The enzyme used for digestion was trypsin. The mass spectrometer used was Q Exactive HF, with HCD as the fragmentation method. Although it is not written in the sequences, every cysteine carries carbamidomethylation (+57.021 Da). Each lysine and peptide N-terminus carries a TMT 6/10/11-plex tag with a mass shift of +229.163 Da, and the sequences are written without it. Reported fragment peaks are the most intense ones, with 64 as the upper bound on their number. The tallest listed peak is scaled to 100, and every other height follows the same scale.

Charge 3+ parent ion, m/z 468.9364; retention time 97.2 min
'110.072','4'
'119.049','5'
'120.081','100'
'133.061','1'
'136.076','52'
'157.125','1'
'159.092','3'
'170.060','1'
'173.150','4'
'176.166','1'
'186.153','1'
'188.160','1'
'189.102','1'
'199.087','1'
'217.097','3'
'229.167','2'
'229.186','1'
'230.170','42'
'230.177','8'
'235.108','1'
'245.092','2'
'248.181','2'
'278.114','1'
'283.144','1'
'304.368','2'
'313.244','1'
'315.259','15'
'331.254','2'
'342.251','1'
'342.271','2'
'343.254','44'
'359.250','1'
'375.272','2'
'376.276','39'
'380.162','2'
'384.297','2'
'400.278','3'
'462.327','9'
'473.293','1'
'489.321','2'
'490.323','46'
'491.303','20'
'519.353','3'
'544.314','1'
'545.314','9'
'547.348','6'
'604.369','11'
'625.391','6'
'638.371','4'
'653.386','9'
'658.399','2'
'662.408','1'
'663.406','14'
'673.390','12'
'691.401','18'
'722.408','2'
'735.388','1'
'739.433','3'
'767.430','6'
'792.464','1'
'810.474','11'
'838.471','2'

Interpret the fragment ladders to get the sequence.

The precursor ion (m/z 468.9364, charge 3+) has a neutral mass of 1403.787 Da.

y series (read from the C-terminus; start 19.018, water plus a proton):
y1 376.276: +357.258 = K(+229.16)
y2 491.303: +115.027 = D
y3 638.371: +147.068 = F
Gap from the last y ion to MH+: 766.42 = a gap (residues unknown)

Stepping through the b ions from the N-terminus, beginning from a proton (1.007):
b1 343.254: +342.247 = L/I with the terminal +229.16
b2 490.323: +147.069 = F
b3 653.386: +163.063 = Y
b4 767.430: +114.044 = N
Between the last b ion and the whole peptide (MH+ - H2O): 619.35 = a gap (residues unknown)

Calculated mass 1403.785 Da; matched peptide LFYNFDK. Telling L from I takes more than these masses.

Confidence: 98%
Peak labels: 376.28: y1+, 491.30: y2+, 638.37: y3+, 343.25: b1+, 490.32: b2+, 653.39: b3+, 767.43: b4+, 359.25: y1-NH3+, 473.29: y2-H2O+, 735.39: y4-NH3+, 315.26: a1+, 462.33: a2+, 625.39: a3+, 739.43: a4+, 278.11: int. YN, 120.08: imm(F), 136.08: imm(Y), 230.17: intact tag